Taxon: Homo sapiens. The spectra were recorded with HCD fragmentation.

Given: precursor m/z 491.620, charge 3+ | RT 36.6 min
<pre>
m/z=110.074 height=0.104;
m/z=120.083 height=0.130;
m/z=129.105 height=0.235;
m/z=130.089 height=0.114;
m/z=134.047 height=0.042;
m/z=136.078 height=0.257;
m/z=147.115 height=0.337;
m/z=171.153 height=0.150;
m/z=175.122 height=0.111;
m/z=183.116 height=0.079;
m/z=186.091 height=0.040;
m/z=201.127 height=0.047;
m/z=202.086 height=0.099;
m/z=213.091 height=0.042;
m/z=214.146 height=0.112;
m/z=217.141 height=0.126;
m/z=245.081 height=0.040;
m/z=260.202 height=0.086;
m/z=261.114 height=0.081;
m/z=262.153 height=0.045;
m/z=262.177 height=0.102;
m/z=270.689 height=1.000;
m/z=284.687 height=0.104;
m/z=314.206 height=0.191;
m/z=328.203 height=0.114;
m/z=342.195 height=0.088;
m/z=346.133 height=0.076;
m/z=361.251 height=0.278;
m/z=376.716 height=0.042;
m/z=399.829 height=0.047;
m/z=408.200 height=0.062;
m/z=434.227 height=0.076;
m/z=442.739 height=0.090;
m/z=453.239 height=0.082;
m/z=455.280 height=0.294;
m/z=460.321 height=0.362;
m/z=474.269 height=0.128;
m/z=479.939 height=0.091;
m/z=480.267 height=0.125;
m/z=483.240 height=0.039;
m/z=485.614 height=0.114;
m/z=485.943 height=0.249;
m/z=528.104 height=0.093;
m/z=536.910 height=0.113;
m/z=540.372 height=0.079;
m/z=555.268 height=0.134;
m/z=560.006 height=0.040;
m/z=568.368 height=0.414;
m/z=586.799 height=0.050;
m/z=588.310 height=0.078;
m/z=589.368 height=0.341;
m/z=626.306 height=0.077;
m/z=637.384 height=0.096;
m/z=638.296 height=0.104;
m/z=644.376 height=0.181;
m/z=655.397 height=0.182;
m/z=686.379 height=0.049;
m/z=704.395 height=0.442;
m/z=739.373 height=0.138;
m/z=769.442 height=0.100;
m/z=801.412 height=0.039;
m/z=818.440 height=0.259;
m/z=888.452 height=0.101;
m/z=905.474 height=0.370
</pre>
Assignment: RGKLLSNDEVTIK (almost certain, 99%)
Mods: none
Molecular formula: C63H113N19O21
Monoisotopic mass: 1471.8358 Da
Share of listed intensity explained: 33%
Backbone bonds with an ion: 8 of 12
Marked peaks: y1-H2O = 129.105, y1-NH3 = 130.089, y1 = 147.115, y2 = 260.202, y3 = 361.251, y8^2 = 453.239, y4 = 460.321, y5 = 589.368, y6-H2O = 686.379, y6 = 704.395, y7-NH3 = 801.412, y7 = 818.440, y8-NH3 = 888.452, y8 = 905.474